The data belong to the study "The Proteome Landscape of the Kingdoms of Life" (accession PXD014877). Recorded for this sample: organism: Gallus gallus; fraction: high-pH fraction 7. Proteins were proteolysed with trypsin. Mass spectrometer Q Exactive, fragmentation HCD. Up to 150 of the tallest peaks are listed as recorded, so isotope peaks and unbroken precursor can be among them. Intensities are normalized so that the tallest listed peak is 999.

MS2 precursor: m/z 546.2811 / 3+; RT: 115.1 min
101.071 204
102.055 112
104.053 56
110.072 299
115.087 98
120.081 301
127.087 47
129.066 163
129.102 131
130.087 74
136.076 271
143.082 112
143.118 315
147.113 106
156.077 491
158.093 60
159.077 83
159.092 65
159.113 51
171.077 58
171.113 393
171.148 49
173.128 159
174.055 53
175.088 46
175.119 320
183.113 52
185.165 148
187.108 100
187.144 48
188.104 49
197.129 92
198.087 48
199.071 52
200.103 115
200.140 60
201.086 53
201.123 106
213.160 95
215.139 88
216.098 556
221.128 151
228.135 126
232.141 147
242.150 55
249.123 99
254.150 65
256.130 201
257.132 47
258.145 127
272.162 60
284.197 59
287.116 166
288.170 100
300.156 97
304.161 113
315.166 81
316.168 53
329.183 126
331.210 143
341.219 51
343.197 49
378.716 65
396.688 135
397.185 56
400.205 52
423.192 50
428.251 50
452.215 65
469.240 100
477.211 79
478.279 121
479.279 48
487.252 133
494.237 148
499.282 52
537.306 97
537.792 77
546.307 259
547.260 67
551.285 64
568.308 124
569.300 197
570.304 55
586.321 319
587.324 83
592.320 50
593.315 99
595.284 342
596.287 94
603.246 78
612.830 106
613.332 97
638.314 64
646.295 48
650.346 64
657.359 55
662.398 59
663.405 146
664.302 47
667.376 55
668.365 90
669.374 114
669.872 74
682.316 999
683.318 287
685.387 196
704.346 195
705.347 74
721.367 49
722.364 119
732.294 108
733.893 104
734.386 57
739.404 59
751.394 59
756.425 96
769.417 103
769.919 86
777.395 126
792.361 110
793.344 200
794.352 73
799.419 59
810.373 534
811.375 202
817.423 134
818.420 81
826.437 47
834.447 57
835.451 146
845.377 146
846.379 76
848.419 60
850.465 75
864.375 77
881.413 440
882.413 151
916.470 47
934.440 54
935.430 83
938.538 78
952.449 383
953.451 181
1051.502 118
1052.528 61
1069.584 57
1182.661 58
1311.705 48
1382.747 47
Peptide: TNLSAVVAAQSTW[Trp->Kynurenin]ER
Assignment confidence: probable
PTMs: oxidation to kynurenine on W13; Monoisotopic mass: 1635.8216 Da; Error: -0.1 ppm; Bond coverage: 12 of 14
Peak labels: {"175.119": "y(1)", "304.161": "y(2)", "494.237": "y(3)", "595.284": "y(4)", "682.316": "y(5)", "810.373": "y(6)", "881.413": "y(7)", "952.449": "y(8)", "216.098": "b(2)", "329.183": "b(3)", "487.252": "b(5)", "586.321": "b(6)", "685.387": "b(7)", "756.425": "b(8)", "158.093": "y(1)-17", "477.211": "y(3)-17", "664.302": "y(5)-18", "792.361": "y(6)-18", "793.344": "y(6)-17", "396.688": "y(6)-18^2", "934.440": "y(8)-18", "935.430": "y(8)-17", "198.087": "b(2)-18", "199.071": "b(2)-17", "469.240": "b(5)-18", "568.308": "b(6)-18", "667.376": "b(7)-18", "668.365": "b(7)-17", "739.404": "b(8)-17", "188.104": "a(2)", "115.087": "internal-AA-28", "143.082": "internal-AA", "143.118": "internal-AV-28", "159.077": "internal-SA", "171.113": "internal-AV", "173.128": "internal-LS-28", "183.113": "internal-LS-18", "200.103": "internal-AQ", "200.140": "internal-NL-28", "201.123": "internal-LS", "228.135": "internal-NL", "242.150": "internal-VAA", "254.150": "internal-LSA-18", "258.145": "internal-SAV", "272.162": "internal-LSA", "315.166": "internal-NLS", "341.219": "internal-AVVA", "101.071": "imm Q", "102.055": "imm E", "159.092": "imm W", "587.324": "b(6)+i", "596.287": "y(4)+i", "683.318": "y(5)+i", "794.352": "y(6)-17+i", "811.375": "y(6)+i", "882.413": "y(7)+i", "953.451": "y(8)+i"}